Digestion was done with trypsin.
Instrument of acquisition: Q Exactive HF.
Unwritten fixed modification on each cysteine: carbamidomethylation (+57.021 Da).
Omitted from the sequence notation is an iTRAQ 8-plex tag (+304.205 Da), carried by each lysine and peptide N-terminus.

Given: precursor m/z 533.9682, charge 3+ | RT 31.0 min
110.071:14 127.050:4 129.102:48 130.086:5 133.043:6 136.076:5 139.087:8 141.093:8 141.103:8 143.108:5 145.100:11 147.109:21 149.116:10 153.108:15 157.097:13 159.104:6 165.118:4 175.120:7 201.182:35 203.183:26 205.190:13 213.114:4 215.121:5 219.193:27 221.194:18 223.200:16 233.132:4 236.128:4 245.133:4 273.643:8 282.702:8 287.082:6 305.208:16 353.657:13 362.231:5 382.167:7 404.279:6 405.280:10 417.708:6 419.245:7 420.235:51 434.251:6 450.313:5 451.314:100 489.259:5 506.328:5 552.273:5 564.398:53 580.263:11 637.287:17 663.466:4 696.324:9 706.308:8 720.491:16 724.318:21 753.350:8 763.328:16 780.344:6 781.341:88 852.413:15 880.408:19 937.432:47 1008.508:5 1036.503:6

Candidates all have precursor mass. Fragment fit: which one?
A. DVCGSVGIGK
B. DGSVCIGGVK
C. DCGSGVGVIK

DCGSGVGVIK, option C. Matched fragment ions of the b and y series: 2 for A, 2 for B and 13 for C.

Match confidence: 99%
Peaks accounted for: 451.314 = y1, 781.341 = b5, 564.398 = y2, 420.235 = b1, 129.102 = int GV-CO, 937.432 = b7, 724.318 = b4, 880.408 = b6, 637.287 = b3, 305.208 = whole tag, 720.491 = y4, 763.328 = b5-H2O, 852.413 = a6, 157.097 = int GV, 580.263 = b2, 696.324 = a4, 282.702 = y2++, 706.308 = b4-H2O, 753.350 = a5, 133.043 = imm(C(cam)), 1036.503 = b8, 552.273 = a2, 1008.508 = a8, 663.466 = y3